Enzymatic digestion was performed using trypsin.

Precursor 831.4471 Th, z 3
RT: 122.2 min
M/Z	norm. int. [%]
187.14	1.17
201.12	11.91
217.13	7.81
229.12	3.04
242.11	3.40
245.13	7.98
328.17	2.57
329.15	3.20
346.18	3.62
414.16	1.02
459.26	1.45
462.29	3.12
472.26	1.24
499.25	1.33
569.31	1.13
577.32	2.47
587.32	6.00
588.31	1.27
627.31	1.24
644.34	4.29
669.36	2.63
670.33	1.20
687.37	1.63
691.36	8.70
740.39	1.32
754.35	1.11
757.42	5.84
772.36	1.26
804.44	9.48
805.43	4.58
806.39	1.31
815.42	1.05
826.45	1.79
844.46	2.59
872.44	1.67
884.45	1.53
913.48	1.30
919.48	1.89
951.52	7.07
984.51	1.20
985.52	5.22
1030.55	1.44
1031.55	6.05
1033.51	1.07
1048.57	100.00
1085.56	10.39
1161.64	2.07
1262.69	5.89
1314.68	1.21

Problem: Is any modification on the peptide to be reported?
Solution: No, none to report.

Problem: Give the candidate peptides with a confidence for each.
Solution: DLPFTLQGLSSATLPFLNDTTLK (prob. 99%)

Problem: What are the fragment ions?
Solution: 462.29 is y4; 577.32 is y5; 691.36 is y6; 804.44 is y7; 951.52 is y8; 1048.57 is y9; 1161.64 is y10; 1262.69 is y11; 229.12 is b2; 687.37 is b6; 815.42 is b7; 872.44 is b8; 985.52 is b9; 1030.55 is y9-H2O; 1031.55 is y9-NH3; 669.36 is b6-H2O; 1314.68 is b13-NH3; 201.12 is a2; 844.46 is a8; 217.13 is PF-CO internal; 245.13 is PF internal; 328.17 is PFT-H2O internal; 346.18 is PFT internal; 459.26 is LPFT internal; 472.26 is PFLN internal; 587.32 is PFTLQ internal; 644.34 is PFTLQG internal

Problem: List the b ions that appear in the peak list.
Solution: b2, b6, b7, b8 and b9.

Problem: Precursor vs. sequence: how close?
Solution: Computed m/z 831.4476, giving -0.6 ppm error.

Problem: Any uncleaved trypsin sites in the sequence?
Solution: No.